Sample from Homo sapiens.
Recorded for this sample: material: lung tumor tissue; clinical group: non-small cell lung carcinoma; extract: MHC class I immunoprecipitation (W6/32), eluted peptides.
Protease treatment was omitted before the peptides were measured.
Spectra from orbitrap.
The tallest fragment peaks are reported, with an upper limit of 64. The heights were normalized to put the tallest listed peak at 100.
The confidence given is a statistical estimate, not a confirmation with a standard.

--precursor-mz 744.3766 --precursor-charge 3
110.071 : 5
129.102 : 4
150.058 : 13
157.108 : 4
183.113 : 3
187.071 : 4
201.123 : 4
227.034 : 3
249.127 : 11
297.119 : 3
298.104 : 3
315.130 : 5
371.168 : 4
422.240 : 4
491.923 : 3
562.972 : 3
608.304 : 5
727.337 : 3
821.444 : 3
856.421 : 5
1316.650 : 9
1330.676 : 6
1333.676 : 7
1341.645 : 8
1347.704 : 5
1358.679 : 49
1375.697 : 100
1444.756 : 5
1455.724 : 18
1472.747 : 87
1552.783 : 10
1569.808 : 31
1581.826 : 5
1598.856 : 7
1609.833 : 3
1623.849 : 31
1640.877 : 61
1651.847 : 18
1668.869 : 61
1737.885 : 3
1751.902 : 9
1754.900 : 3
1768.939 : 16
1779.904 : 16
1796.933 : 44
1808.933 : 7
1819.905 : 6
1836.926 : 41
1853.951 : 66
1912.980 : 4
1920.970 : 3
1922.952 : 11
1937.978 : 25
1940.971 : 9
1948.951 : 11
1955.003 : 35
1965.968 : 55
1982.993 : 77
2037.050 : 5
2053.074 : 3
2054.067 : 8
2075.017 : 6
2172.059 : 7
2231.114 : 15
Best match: RPYGRRPQYSNPPVQGEVM (very strong)
Monoisotopic mass: 2230.1066 Da | Mass error: +0.6 ppm | Explained intensity: 79% | Backbone bonds with an ion: 9 of 18 | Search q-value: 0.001 | Protein match: Y-box-binding protein 1 (YBX1, P67809) | Location: 200-218 | Organism: Homo sapiens | Order taken from the database: P2-N11
Peak assignments:
y1+	150.058
int(GE)	187.071
y2+	249.127
int(QGE-H2O)	297.119
int(QGE)	315.130
int(PPVQ)	422.240
int(PPVQGE)	608.304
y8+	856.421
a11+	1347.704
b11-NH3+	1358.679
b11+	1375.697
a12+	1444.756
b12-NH3+	1455.724
b12+	1472.747
b13-NH3+	1552.783
b13+	1569.808
a14+	1640.877
b14-NH3+	1651.847
b14+	1668.869
a15+	1768.939
b15-NH3+	1779.904
b15+	1796.933
b16-NH3+	1836.926
b16+	1853.951
a17+	1955.003
b17-NH3+	1965.968
b17+	1982.993
y18+	2075.017
prec+	2231.114